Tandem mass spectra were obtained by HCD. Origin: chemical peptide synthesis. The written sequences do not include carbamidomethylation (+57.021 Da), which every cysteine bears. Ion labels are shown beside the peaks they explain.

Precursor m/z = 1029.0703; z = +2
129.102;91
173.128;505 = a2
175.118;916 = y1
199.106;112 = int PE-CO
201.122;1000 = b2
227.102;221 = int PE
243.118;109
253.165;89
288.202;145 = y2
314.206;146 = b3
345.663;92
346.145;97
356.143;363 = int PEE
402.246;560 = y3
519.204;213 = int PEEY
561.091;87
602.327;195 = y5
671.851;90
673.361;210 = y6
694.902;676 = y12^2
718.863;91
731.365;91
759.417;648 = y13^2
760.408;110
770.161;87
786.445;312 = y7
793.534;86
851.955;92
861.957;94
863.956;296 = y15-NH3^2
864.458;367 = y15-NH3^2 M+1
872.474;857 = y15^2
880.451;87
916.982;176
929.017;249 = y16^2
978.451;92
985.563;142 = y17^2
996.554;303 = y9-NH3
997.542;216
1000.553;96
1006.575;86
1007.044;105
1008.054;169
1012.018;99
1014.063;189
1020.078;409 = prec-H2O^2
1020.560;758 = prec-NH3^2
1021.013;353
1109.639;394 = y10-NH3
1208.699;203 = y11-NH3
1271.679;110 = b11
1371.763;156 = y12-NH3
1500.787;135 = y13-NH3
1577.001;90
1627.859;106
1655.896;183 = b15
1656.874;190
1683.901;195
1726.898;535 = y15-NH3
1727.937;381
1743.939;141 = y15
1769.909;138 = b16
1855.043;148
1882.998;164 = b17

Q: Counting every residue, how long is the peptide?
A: Residue count: 18.

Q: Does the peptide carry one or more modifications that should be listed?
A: No, there is none to report.

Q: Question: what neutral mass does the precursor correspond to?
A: The neutral mass is 2056.126 Da, from (m/z − 1.00728) × 2.

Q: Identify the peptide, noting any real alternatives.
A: SIIPEEYVLARIAAENLR
Match confidence: 99%